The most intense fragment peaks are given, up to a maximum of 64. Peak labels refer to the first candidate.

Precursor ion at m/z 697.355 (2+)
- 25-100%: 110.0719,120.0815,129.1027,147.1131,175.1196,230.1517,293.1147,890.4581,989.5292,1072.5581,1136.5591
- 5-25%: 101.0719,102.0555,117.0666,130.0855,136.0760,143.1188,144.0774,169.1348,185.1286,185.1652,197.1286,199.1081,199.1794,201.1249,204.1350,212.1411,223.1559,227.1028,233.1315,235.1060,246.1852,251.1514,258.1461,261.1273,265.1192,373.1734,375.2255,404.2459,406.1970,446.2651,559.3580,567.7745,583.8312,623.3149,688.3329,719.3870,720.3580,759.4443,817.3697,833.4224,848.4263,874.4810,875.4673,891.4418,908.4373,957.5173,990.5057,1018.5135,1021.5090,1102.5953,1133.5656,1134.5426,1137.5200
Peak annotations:
y_1 +K: 147.1131
y_2 +V: 246.1852
y_3 +E: 375.2255
y_4 +A: 446.2651
y_8: 874.4810
y_9 +M(+15.99): 1021.5090
y_10 +D: 1136.5591
b_2 +(+57.02)-SL: 258.1461
b_3 +D: 373.1734
y_1-H2O: 129.1027
y_1-NH3: 130.0855
y_10-CH4SO: 1072.5581
a_1: 117.0666
a_2: 230.1517
precursor-H2O 2+: 688.3329
Imm-E: 102.0555
Putative peptide: (+57.02)-SLDM(+15.99)DSIIAEVK (confidence 0.60)

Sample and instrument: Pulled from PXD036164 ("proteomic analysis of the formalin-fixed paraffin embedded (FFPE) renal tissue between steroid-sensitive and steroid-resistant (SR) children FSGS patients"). The biological material was derived from Homo sapiens. Sample details: material: kidney biopsy, formalin-fixed paraffin-embedded; clinical group: focal segmental glomerulosclerosis (children). Proteolysis was carried out with trypsin. Fragment spectra were generated by HCD and measured on Q Exactive HF.